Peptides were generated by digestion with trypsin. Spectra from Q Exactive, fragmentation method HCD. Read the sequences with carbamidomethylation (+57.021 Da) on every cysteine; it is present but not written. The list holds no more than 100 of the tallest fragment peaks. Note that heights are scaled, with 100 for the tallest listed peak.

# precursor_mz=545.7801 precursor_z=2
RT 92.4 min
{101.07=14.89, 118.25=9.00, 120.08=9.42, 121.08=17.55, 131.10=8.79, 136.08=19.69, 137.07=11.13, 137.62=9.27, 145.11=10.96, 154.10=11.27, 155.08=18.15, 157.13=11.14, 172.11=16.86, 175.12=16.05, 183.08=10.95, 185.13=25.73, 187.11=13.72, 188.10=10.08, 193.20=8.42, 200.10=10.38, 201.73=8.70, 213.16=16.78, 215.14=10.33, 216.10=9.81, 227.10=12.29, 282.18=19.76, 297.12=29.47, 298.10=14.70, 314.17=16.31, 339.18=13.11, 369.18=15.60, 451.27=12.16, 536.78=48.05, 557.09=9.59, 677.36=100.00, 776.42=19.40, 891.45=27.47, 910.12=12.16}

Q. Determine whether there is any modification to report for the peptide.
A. No, nothing to report.

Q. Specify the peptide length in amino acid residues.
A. 9 residues.

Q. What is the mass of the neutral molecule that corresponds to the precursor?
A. 1089.546 Da, the result of (m/z minus 1.00728) times 2.

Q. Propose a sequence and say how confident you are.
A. QADVPEIYR (prob. 0.99)

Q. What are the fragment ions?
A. 101.07: a(1), 136.08: imm Y, 172.11: a(2), 175.12: y(1), 183.08: b(2)-NH3, 200.10: b(2), 227.10: int(PE), 297.12: b(3)-H2O, 298.10: b(3)-NH3, 339.18: y(5)(2+), 451.27: y(3), 536.78: precursor-H2O(2+), 677.36: y(5), 776.42: y(6), 891.45: y(7)

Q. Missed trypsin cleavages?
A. Count: 0.